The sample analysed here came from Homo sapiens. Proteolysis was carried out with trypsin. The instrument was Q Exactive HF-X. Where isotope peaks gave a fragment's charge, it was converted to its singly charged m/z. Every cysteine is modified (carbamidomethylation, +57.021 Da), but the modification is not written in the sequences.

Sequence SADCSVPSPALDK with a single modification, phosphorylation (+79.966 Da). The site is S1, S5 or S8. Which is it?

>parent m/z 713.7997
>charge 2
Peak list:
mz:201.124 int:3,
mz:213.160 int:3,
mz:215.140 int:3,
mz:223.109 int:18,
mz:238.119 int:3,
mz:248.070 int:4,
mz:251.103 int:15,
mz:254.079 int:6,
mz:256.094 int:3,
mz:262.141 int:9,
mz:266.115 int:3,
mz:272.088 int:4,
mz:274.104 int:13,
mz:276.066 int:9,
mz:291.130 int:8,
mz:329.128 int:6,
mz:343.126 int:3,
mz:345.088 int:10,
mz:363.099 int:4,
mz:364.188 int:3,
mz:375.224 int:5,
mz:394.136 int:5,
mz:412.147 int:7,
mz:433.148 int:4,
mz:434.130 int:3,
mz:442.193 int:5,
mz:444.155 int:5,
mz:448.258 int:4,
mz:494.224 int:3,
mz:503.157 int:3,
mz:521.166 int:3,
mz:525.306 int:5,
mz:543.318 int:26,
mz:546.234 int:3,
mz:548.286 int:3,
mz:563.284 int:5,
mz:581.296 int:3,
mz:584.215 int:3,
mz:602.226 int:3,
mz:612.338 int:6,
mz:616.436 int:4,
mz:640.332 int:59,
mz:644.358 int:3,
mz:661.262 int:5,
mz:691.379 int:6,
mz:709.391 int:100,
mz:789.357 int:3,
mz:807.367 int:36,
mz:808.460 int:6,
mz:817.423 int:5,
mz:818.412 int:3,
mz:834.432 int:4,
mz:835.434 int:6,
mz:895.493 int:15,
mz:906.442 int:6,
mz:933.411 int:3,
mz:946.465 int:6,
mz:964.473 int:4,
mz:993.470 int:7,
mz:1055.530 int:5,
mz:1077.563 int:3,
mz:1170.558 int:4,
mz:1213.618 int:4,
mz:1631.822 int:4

Judged by b5 at 521.166, y7 at 807.367 and y8 at 906.442, the fit is to S8 and not to S5. S8 accounts for b3 at 274.104, y7 at 807.367 and y9 at 993.470, which S1 cannot do. The modification is placed on S8, which gives SADCSVPS[+79.9663]PALDK.

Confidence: very strong, 99%
Marked peaks:
- 262.141: y2
- 375.224: y3
- 543.318: y5
- 807.367: y7
- 906.442: y8
- 993.470: y9
- 274.104: b3
- 434.130: b4
- 521.166: b5
- 525.306: y5-H2O
- 612.338: y6-H3PO4
- 709.391: y7-H3PO4
- 789.357: y7-H2O
- 808.460: y8-H3PO4
- 895.493: y9-H3PO4
- 1055.530: y10-H3PO4
- 1170.558: y11-H3PO4
- 256.094: b3-H2O
- 503.157: b5-H2O
- 602.226: b6-H2O
- 248.070: int. CS
- 276.066: int. DC
- 345.088: int. DCS-H2O
- 363.099: int. DCS
- 433.148: int. PS[+79.9663]PA
- 546.234: int. PS[+79.9663]PAL
- 661.262: int. PS[+79.9663]PALD